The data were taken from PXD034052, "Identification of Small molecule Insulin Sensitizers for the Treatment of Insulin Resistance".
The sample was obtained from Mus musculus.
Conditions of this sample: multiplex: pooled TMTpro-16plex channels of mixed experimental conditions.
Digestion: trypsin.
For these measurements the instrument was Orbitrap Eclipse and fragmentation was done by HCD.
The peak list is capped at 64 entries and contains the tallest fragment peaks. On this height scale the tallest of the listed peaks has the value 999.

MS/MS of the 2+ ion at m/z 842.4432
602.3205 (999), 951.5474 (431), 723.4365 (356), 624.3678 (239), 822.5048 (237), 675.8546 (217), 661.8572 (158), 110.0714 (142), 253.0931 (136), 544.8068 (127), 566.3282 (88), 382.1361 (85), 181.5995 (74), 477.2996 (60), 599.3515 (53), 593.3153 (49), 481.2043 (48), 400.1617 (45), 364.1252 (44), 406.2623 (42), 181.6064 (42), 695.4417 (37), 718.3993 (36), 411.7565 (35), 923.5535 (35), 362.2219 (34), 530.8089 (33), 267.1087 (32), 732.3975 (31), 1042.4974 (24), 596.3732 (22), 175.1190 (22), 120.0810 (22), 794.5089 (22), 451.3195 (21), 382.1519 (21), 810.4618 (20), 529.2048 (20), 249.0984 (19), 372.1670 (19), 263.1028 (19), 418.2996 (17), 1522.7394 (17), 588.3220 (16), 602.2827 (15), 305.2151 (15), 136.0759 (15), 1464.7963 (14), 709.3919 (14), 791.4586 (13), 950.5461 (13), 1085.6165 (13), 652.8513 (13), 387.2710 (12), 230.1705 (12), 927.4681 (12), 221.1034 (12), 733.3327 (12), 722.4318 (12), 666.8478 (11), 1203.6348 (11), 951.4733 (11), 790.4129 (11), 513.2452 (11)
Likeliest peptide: [+304.2071]-TAFVVEHDFIMA - near certain
Mods: a TMTpro tag on the N-terminus
Chemical formula: C72[13C]7H119N15[15N]2O21S
Precursor mass error: +3.3 ppm
Backbone bonds with an ion: 10 of 11
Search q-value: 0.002
Organism: Mus musculus
Measured neutral mass: 1682.872 Da
Specificity: one end was not made by the enzyme
Residues whose order the peaks leave open: M11-A12
Annotated peaks: 602.3205 is b8²⁺; 951.5474 is b6; 723.4365 is b4; 624.3678 is b3; 822.5048 is b5; 675.8546 is b9²⁺; 110.0714 is imm H; 253.0931 is int. HD; 544.8068 is b7²⁺; 382.1361 is int. EHD; 477.2996 is b2; 593.3153 is b8-H2O²⁺; 481.2043 is int. VEHD; 400.1617 is int. HDF; 364.1252 is int. EHD-H2O; 406.2623 is b1; 695.4417 is a4; 923.5535 is a6; 267.1087 is int. EH; 732.3975 is b10²⁺; 1042.4974 is y9-H2O; 596.3732 is a3; 120.0810 is imm F; 794.5089 is a5; 529.2048 is int. EHDF; 249.0984 is int. EH-H2O; 263.1028 is int. DF; 305.2151 is cleaved tag; 733.3327 is y6; 666.8478 is b9-H2O²⁺; 1203.6348 is b8; 513.2452 is int. HDFI